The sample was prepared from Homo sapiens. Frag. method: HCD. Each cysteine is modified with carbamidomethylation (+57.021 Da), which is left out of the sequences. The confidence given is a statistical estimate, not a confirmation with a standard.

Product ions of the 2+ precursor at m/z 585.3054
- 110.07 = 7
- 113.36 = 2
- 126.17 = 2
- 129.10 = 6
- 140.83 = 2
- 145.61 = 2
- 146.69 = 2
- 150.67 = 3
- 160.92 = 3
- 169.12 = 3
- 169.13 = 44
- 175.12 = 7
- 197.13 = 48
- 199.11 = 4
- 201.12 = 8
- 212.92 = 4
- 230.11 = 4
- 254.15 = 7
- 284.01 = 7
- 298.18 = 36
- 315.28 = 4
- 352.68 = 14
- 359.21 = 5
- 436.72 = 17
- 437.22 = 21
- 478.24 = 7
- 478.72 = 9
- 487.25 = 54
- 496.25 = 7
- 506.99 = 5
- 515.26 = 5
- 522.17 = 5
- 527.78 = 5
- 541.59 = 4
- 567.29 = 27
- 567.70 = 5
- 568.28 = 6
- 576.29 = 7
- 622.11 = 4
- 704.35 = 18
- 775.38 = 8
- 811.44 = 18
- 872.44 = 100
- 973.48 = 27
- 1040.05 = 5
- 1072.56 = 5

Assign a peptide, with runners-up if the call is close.
PVTPAHAGTYR (99%)

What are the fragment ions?
Imm-H	110.07
a2	169.13
y1	175.12
b2	197.13
internal TP	199.11
internal VT	201.12
internal AGT	230.11
b3	298.18
y6++	352.68
y8++	436.72
y4-H2O	478.24
y9++	487.25
y4	496.25
y10-H2O++	527.78
y5	567.29
y6	704.35
y7	775.38
y8	872.44
y9	973.48
y10	1072.56

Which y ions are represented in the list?
y1, y4, y5, y6, y7, y8, y9 and y10.

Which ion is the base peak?
At m/z 872.44 the ion is y8, which denotes the last 8 residues (PAHAGTYR), charge 1+.

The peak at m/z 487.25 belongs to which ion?
Peak m/z 487.25 -> y9++: the last 9 residues (TPAHAGTYR), charge 2+.

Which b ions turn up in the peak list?
b2 and b3.